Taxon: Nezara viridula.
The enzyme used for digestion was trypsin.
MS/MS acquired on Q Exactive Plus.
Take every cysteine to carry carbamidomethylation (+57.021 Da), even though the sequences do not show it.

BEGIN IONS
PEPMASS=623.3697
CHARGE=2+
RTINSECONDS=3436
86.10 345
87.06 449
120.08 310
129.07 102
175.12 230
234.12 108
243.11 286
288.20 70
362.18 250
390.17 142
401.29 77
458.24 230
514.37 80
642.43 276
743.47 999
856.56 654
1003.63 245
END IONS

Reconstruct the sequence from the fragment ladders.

Converting the precursor at m/z 623.3697 (2+) to neutral mass gives 1244.725 Da.

From the C-terminus, the y series, with water plus one proton (19.018) as its origin:
y1 175.12: +156.10 = R
y2 288.20: +113.08 = L/I
y3 401.29: +113.09 = L/I
y4 514.37: +113.08 = L/I
y5 642.43: +128.06 = Q
y6 743.47: +101.04 = T
y7 856.56: +113.09 = L/I
y8 1003.63: +147.07 = F
Delta mass, final y ion to intact peptide (MH+): 242.10 = a gap that may be N + Q (this step gives no order)

The b ladder begins at 1.007 (a proton) and is read from the N-terminus:
b? 129.07: +128.06 = a gap that may be Q, or A + G (this step gives no order)
b? 243.11: +114.04 = N
b? 390.17: +147.06 = F

So far the sequence reads {128.06}NFLTQLLLR, with masses in place of the unread parts. Each L may be isoleucine.

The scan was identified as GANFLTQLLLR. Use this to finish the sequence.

GA accounts for the 128.06 gap (calc. 128.059).
Peptide mass: 1244.724 Da (calculated).

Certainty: almost certain, 99%
Ions assigned: 86.10 -> Imm-L/I, 87.06 -> Imm-N, 120.08 -> Imm-F, 129.07 -> b2, 175.12 -> y1, 243.11 -> b3, 288.20 -> y2, 362.18 -> a4, 390.17 -> b4, 401.29 -> y3, 514.37 -> y4, 642.43 -> y5, 743.47 -> y6, 856.56 -> y7, 1003.63 -> y8